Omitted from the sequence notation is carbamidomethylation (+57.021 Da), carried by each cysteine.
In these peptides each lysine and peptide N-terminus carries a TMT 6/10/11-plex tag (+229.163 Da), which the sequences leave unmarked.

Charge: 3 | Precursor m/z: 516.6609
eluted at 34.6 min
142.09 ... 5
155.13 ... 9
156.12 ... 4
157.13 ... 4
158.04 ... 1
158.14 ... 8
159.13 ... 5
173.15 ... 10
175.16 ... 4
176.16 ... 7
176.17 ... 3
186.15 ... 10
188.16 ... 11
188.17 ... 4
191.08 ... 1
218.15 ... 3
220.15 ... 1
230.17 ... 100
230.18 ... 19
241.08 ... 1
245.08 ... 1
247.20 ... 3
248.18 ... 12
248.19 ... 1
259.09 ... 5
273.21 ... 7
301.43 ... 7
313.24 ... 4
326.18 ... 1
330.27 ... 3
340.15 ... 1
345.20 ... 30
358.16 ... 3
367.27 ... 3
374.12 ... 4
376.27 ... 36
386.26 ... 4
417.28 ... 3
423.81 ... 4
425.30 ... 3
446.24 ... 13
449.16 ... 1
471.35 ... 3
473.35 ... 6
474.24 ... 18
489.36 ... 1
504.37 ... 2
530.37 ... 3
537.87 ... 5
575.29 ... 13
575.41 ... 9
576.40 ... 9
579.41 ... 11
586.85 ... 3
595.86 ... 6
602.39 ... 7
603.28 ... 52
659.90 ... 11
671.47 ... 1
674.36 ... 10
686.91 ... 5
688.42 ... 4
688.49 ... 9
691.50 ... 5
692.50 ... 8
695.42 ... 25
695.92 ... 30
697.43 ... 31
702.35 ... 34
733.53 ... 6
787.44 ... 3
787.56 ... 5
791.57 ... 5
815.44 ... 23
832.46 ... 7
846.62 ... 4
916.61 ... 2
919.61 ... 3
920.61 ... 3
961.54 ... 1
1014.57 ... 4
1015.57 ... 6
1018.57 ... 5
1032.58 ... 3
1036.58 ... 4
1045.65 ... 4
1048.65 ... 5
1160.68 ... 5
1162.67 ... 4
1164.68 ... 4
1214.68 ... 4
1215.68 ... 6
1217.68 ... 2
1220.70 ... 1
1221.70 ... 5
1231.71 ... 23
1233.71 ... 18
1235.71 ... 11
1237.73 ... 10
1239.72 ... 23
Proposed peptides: {"DEEVLKK": "very strong, 99%"}
PTMs: only the fixed ones
Calculated mass: 1546.9539 Da
Share of listed intensity explained: 42%
Source protein: Spliceosome RNA helicase Ddx39b (Ddx39b, Q9Z1N5)
Position in protein: 157-163
Neutral mass: 1546.961 Da
Peak identities:
ion	m/z
y(1) +K	376.27
y(2) +K	733.53
y(2)(2+)	367.27
y(3) +L	846.62
y(3)(2+)	423.81
y(4)(2+) +V	473.35
y(5)(2+) +E	537.87
y(6)(2+) +E	602.39
b(1) +D	345.20
b(2) +E	474.24
b(3) +E	603.28
b(4) +V	702.35
b(5) +L	815.44
b(6)(2+) +K	586.85
a(2)	446.24
a(3)	575.29
a(4)	674.36
a(5)	787.44
int. EEV-18	340.15
int. EEV	358.16
cleaved tag	230.17

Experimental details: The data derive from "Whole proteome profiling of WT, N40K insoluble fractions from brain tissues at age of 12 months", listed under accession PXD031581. The sample material stems from Mus musculus. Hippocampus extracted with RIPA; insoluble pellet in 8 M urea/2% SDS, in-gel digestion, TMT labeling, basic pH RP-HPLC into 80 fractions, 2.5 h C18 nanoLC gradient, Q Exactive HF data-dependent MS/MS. Peptides were produced with trypsin as the protease. Fragment spectra were generated by HCD and measured on Q Exactive HF.